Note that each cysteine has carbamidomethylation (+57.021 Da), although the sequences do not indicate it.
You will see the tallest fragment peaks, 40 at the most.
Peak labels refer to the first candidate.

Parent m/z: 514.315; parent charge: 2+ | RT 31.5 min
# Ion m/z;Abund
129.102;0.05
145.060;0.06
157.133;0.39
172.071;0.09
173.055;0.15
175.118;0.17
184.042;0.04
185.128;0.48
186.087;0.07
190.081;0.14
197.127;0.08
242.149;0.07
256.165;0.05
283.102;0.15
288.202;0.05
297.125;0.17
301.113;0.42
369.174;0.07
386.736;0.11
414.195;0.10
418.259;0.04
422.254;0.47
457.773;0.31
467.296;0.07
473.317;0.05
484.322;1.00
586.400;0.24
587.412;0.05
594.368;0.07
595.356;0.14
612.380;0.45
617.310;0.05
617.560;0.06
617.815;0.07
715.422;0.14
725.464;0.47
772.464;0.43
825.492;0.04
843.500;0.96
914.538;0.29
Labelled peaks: y4 473.317, y5 +L 586.400, y7 +GE 772.464, y7^2+ 386.736, y8 +A 843.500, y8^2+ 422.254, y9 +A 914.538, y9^2+ 457.773, b2 +LA 185.128, b3 +A 256.165, y1-H2O 129.102, y8-H2O 825.492, a2 157.133
Potential peptides:
  LAAGELRLGK - 99%
Formula: C45H82N14O13
Explained intensity: 47%
Backbone bonds with an ion: 5 of 9
Protein: Immunoglobulin superfamily member 8 (IGSF8, Q969P0)
Protein positions: 238-247
Observed mass: 1026.615 Da
Order not fixed by the main ion series: G4-E5, R7-K10

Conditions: The analysed material came from Homo sapiens. Peptides were generated by digestion with trypsin. MS/MS fragmentation: HCD.